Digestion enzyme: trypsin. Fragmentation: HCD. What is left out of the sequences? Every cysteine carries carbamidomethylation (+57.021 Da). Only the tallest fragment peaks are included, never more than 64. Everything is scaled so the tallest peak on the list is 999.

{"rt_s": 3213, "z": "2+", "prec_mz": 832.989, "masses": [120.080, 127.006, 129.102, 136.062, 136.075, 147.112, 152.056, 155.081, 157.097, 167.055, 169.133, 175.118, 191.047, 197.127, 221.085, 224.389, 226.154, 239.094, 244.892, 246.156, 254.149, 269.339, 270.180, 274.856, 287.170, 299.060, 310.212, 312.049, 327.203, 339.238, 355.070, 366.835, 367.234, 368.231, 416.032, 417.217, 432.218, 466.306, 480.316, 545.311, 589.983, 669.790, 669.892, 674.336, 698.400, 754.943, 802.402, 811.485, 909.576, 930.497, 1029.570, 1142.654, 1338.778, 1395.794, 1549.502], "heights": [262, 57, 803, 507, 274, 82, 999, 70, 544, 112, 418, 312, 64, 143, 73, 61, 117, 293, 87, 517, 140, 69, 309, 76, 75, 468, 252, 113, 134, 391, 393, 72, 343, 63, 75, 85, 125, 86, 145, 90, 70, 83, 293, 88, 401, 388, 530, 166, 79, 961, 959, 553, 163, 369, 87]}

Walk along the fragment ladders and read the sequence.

The precursor is at m/z 832.989, its charge is 2+, and its neutral mass is 1663.963 Da.

y series read C-terminus first; origin at water plus a proton (19.018):
y1 175.118: +156.100 = R
y2 246.156: +71.038 = A
y(n) 432.218: +186.062 = a mass that would fit W, or A + D, or E + G
y(n) 545.311: +113.093 = L/I
y(n) 674.336: +129.025 = E
y(n) 802.402: +128.066 = Q
y(n) 930.497: +128.095 = K
y(n) 1029.570: +99.073 = V
y(n) 1142.654: +113.084 = L/I
y(n) 1338.778: +196.124 = a mass that would fit P + V
y(n) 1395.794: +57.016 = G
Step from the final y ion to the whole peptide (MH+): 269.18 = a mass that would fit L/I + R

Starting from a proton (1.007), the b series reads from the N-terminus:
b(n) 157.097: +156.090 = a mass that would fit R, or G + V
b(n) 270.180: +113.083 = L/I
b(n) 327.203: +57.023 = G

Sequence with mass gaps: <gap 156.090>LG<gap 196.124>LVKQEL<gap 186.062>AR. Any L could be I.

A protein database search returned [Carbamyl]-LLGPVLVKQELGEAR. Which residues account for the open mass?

156.090 = [Carbamyl]-L (calculated 156.090)
196.124 = PV (calculated 196.121)
186.062 = GE (calculated 186.064)
Peptide mass: 1663.962 Da (calculated).

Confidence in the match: 0.99
Identified fragments: {"a1": 129.102, "internal GP": 155.081, "b1": 157.097, "internal PV-CO": 169.133, "y1": 175.118, "internal PV": 197.127, "y2": 246.156, "internal GPV": 254.149, "b2": 270.180, "internal PVL": 310.212, "b3": 327.203, "internal LGPV": 367.234, "y4": 432.218, "y5": 545.311, "y12++": 669.892, "y6": 674.336, "y13++": 698.400, "y14++": 754.943, "y7": 802.402, "y8": 930.497, "y9": 1029.570, "y10": 1142.654, "y12": 1338.778, "y13": 1395.794}